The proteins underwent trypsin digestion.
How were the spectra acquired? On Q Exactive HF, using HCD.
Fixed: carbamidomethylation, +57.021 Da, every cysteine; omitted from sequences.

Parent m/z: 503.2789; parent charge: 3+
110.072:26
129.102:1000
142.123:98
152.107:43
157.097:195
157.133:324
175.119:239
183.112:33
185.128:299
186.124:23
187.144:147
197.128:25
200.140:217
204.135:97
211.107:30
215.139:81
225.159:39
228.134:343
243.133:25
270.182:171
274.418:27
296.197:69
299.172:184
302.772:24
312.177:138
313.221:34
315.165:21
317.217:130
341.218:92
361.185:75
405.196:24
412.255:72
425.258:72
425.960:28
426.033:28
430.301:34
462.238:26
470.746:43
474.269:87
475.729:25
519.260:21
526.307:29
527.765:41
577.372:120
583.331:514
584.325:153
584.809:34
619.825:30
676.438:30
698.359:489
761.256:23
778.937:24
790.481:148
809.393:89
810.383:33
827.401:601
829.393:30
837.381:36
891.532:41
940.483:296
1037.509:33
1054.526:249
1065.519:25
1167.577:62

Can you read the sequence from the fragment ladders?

The precursor sits at m/z 503.2789 with charge 3+, so the neutral mass is 1506.815 Da.

y series | from C-terminus | start H2O + H+ (19.018):
y1 175.119: +156.101 = R
y2 312.177: +137.058 = H
y3 425.258: +113.081 = L/I
y4 526.307: +101.049 = T
y5 583.331: +57.024 = G
y6 698.359: +115.028 = D
y7 827.401: +129.042 = E
y8 940.483: +113.082 = L/I
y9 1054.526: +114.043 = N
From the last y ion to the whole peptide (MH+): 453.30 = residues not identified by this step

The b series goes from the N-terminus, and its starting value is a proton (1.007):
b 157.097: +156.090 = maybe R, or G + V; order not shown
b 270.182: +113.085 = L/I
b 341.218: +71.036 = A

From b 341.218, y 1054.526 and the neutral mass: 113.09 = L/I

Result: [gap 156.090]LALNLEDGTLHR, incomplete where a mass is shown. L stands for leucine or isoleucine, which have the same mass.

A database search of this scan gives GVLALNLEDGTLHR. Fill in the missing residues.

GV accounts for the 156.090 gap (calc. 156.090).
Total: 1506.815 Da calculated, 1506.815 Da from the precursor.

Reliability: very strong
Assigned peaks: 129.102 a2, 827.401 y7, 583.331 y5, 698.359 y6, 228.134 internal LN, 157.133 internal LA-CO, 185.128 internal LA, 940.483 y8, 1054.526 y9, 175.119 y1, 200.140 internal LN-CO, 157.097 b2, 299.172 internal ALN, 270.182 b3, 312.177 y2, 341.218 b4, 809.393 y7-H2O, 425.258 y3, 412.255 internal LALN, 470.746 y8 2+, 527.765 y9 2+, 313.221 a4, 1037.509 y9-NH3, 619.825 y11 2+, 526.307 y4, 110.072 imm H, 243.133 internal LE, 405.196 y7-H2O 2+
Looks chimeric with: LTNVFIIGK [z=2] - 204.135 y2, 215.139 b2, 317.217 y3, 430.301 y4, 577.372 y5, 676.438 y6, 790.481 y7, 891.532 y8